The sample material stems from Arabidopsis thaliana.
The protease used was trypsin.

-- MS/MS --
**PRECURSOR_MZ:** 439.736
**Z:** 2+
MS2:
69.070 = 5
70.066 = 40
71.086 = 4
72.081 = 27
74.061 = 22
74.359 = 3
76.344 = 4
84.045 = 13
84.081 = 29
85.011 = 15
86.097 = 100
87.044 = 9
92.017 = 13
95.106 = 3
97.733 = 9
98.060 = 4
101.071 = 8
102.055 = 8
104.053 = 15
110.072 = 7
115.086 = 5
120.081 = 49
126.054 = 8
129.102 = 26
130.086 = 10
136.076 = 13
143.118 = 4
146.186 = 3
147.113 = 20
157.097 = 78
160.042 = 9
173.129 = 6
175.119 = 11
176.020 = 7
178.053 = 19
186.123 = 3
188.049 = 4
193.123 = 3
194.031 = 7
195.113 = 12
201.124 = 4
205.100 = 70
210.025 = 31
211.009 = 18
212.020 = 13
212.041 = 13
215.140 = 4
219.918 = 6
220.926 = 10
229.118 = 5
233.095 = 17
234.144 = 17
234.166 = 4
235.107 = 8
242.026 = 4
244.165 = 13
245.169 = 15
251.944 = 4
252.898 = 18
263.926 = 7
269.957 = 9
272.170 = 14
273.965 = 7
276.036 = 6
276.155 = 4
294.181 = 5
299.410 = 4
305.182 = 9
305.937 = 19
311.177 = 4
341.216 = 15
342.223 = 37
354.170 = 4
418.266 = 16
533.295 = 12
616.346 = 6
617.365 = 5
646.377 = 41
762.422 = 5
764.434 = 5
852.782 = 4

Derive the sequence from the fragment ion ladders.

The precursor's neutral mass is 877.457 Da, given m/z 439.736 and charge 2+.

y ladder from the C-terminus, baseline water + proton = 19.018:
y1 147.113: +128.095 = K
y2 234.144: +87.031 = S
y3 305.182: +71.038 = A
y4 418.266: +113.084 = L/I
y5 533.295: +115.029 = D
y6 646.377: +113.082 = L/I
Subtract the last y ion from the whole peptide (MH+): 232.09 = possibly M + T (order not shown)

The steps fix [232.09]LDLASK, where a mass stands for residues that they leave open. I and L are not distinguished.

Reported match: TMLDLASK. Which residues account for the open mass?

The gap of 232.09 is TM, calculated 232.088.
Whole peptide: calculated 877.458 Da, measured 877.457.

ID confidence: very strong
Assigned peaks: y1 147.113, y2 234.144, y3 305.182, y4 418.266, y5 533.295, y6 646.377, b2 233.095, y1-H2O 129.102, y1-NH3 130.086, y4-NH3++ 201.124, a1 74.061, a2 205.100, immonium K-NH3 84.081, immonium L/I 86.097, immonium M 104.053